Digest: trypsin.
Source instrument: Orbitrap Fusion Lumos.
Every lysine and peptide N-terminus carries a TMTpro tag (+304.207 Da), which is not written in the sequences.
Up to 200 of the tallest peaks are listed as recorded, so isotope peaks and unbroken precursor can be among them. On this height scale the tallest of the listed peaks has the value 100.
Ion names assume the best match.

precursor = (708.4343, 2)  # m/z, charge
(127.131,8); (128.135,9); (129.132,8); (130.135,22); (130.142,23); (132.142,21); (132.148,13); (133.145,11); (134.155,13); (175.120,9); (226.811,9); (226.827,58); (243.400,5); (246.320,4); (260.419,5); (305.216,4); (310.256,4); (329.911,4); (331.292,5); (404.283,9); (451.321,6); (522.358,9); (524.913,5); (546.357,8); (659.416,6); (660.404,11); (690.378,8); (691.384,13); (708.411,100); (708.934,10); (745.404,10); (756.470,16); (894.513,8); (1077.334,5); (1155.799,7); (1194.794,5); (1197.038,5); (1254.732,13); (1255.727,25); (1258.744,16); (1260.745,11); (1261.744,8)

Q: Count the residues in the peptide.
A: The peptide has 8 residues.

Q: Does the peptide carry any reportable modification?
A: Modifications to report: none.

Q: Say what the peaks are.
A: 451.321 [y1 +K]; 522.358 [y2 +A]; 659.416 [y3 +H]; 756.470 [y4 +P]; 404.283 [b1 +V]; 546.357 [b3 +AA]; 660.404 [b4 +N]; 894.513 [b6 +PH]; 305.216 [whole tag]; 127.131 [tag reporter]; 128.135 [tag reporter]; 129.132 [tag reporter]; 130.135 [tag reporter]; 130.142 [tag reporter]; 132.142 [tag reporter]; 132.148 [tag reporter]; 133.145 [tag reporter]; 134.155 [tag reporter]

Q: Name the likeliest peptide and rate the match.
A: VAANPHAK
Chance of being right: 99%

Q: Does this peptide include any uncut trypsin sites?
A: None were missed.

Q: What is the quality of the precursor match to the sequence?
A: Error -0.1 ppm vs. calculated m/z 708.4344.

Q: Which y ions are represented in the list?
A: y1, y2, y3 and y4.